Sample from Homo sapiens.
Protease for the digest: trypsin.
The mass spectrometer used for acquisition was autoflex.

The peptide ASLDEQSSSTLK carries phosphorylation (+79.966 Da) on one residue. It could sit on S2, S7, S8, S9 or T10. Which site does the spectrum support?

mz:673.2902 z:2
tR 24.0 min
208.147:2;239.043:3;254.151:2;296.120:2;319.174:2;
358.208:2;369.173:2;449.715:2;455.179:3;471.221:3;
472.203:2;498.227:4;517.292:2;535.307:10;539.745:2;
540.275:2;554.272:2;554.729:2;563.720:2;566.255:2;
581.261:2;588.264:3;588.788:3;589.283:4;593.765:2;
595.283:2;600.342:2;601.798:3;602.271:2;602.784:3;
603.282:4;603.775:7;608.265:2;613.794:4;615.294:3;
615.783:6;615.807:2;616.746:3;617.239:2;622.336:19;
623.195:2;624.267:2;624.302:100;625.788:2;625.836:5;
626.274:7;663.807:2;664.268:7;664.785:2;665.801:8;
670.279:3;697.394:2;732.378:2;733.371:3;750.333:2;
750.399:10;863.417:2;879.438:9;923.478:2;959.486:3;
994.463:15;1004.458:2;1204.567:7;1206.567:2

Putting the modification on S2 matches y6 at 622.336, y7 at 750.399 and y9 at 994.463; putting it on S7 does not. y6 at 622.336, y7 at 750.399 and y9 at 994.463 can be explained by S2 but not by S8. The site that agrees with y6 at 622.336, y7 at 750.399 and y9 at 994.463 is S2 and not S9. Site = S2; peptide = AS[Phospho]LDEQSSSTLK.

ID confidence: near certain
Identified fragments: 535.307 (y5); 622.336 (y6 +S); 750.399 (y7 +Q); 879.438 (y8 +E); 994.463 (y9 +D); 554.272 (y10(2+) +L); 239.043 (b2 +AS[Phospho]); 517.292 (y5-H2O); 732.378 (y7-H2O); 733.371 (y7-NH3); 588.788 (y11-H3PO4(2+)); 254.151 (b3-H3PO4); 369.173 (b4-H3PO4); 626.274 (b6-H3PO4); 624.302 (precursor-H3PO4(2+)); 664.785 (precursor-NH3(2+))